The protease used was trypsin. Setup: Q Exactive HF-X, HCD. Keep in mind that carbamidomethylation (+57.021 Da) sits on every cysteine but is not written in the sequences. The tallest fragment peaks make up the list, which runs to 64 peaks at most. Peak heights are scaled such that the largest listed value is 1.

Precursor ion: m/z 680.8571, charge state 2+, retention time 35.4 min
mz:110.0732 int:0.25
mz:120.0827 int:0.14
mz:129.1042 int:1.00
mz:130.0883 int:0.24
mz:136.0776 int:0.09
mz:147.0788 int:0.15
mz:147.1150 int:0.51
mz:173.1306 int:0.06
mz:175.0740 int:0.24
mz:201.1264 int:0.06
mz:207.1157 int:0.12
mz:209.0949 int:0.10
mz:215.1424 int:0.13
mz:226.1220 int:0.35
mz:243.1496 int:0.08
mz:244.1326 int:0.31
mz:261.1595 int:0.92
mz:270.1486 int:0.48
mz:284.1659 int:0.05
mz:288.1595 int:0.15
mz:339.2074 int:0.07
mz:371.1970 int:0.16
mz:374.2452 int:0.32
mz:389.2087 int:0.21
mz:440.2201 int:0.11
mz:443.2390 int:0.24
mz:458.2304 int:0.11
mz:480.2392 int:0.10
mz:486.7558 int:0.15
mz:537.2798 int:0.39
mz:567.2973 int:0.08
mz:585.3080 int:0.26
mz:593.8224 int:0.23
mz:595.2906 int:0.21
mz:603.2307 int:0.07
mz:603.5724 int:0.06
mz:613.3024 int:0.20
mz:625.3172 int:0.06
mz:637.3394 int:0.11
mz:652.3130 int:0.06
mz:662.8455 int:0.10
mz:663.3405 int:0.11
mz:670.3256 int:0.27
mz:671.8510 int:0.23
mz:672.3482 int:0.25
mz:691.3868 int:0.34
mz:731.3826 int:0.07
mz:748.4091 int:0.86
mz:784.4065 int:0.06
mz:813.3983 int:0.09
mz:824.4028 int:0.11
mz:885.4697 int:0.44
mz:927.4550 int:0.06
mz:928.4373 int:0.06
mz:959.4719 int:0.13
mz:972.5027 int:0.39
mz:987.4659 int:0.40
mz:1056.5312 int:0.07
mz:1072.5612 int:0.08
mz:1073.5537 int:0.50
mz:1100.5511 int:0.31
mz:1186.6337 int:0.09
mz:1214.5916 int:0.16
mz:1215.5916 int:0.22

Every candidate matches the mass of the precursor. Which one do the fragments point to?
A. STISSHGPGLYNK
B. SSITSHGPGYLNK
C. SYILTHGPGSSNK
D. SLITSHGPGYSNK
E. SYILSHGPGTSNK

Option B. The b and y ion matches total 15 for A, 23 for B, 5 for C, 6 for D and 5 for E.

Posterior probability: 99%
Fragment matches: 110.0732: H immonium, 129.1042: y1-H2O, 130.0883: y1-NH3, 136.0776: Y immonium, 147.0788: a2, 147.1150: y1, 173.1306: SI-CO internal, 175.0740: b2, 201.1264: SI internal, 215.1424: IT internal, 243.1496: y2-H2O, 244.1326: y2-NH3, 261.1595: y2, 270.1486: b3-H2O, 288.1595: b3, 371.1970: b4-H2O, 374.2452: y3, 389.2087: b4, 443.2390: y8^2, 458.2304: b5-H2O, 486.7558: y9^2, 537.2798: y10^2, 585.3080: y11-NH3^2, 593.8224: y11^2, 595.2906: b6-H2O, 613.3024: b6, 637.3394: y12^2, 652.3130: b7-H2O, 670.3256: b7, 671.8510: precursor-H2O^2, 672.3482: precursor-NH3^2, 691.3868: y6, 731.3826: y7-NH3, 748.4091: y7, 824.4028: b9, 885.4697: y8, 959.4719: a10, 972.5027: y9, 987.4659: b10, 1056.5312: y10-NH3, 1072.5612: a11, 1073.5537: y10, 1100.5511: b11, 1186.6337: y11, 1214.5916: b12, 1215.5916: b12 isotope